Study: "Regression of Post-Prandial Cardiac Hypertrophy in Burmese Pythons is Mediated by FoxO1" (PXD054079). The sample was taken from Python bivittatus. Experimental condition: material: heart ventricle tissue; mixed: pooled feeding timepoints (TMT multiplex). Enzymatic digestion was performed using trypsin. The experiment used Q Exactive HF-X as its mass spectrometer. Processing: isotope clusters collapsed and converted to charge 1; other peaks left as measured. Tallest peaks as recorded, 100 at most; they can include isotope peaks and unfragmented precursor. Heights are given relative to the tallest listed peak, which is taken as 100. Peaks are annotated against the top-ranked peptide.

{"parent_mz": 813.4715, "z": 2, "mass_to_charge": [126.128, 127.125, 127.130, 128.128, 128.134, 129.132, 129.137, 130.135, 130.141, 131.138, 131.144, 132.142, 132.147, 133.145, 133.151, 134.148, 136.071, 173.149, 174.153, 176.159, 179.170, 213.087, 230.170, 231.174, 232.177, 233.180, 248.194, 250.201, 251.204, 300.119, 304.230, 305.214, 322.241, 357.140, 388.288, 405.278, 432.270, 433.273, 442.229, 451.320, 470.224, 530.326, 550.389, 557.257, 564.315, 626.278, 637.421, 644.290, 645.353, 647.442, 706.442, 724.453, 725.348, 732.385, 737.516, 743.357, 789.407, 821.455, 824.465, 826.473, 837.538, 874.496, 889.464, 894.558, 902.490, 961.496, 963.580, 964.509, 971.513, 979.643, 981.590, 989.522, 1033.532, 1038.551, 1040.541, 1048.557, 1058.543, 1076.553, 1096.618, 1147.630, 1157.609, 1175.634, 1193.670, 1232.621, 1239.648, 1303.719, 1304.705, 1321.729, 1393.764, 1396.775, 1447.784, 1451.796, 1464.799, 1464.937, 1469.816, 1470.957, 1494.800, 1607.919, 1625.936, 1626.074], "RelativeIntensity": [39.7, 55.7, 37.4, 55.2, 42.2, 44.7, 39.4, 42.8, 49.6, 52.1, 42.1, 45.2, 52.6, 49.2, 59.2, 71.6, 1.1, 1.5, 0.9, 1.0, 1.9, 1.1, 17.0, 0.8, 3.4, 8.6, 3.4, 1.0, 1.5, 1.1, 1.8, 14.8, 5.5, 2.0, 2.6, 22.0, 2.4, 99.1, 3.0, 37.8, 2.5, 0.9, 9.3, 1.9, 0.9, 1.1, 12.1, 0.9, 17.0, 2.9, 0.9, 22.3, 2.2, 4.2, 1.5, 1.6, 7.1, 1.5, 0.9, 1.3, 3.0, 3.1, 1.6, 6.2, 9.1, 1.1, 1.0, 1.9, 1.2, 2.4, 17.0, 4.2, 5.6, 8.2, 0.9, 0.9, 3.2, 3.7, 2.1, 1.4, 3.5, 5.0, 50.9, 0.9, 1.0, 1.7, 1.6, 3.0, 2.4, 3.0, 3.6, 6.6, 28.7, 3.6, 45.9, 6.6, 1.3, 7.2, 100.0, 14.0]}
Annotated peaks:
1625.94 → precursor
433.27 → b1
134.15 → reporter
133.15 → reporter
127.13 → reporter
128.13 → reporter
132.15 → reporter
131.14 → reporter
1193.67 → y9
130.14 → reporter
133.15 → reporter
132.14 → reporter
129.13 → reporter
130.14 → reporter
128.13 → reporter
131.14 → reporter
126.13 → reporter
129.14 → reporter
451.32 → y1
127.13 → reporter
724.45 → y4
405.28 → a1
645.35 → b3
981.59 → y7
305.21 → intact tag
637.42 → y3
550.39 → y2
902.49 → b6
789.41 → b5
894.56 → y6
1175.63 → b9
989.52 → b7
732.39 → b4
1076.55 → b8
1157.61 → b9-H2O
1058.54 → b8-H2O
874.50 → a6
837.54 → y5
470.22 → PDSGI internal
1096.62 → y8
357.14 → PDSG internal
557.26 → PDSGIS internal
1147.63 → a9
971.51 → b7-H2O
300.12 → PDS internal
213.09 → PD internal
963.58 → y7-H2O
1048.56 → a8
706.44 → y4-H2O
530.33 → b2
Top candidate: (tmtpro)-QPDSGISSVK(tmtpro) (prob. 99%)
PTMs: a TMTpro tag on the N-terminus and a TMTpro tag on K10; Chemical formula: C58[13C]14H122N14[15N]4O23; Calculated monoisotopic mass: 1624.9281 Da; Precursor neutral mass: 1624.928 Da; Residues the ladder does not order: none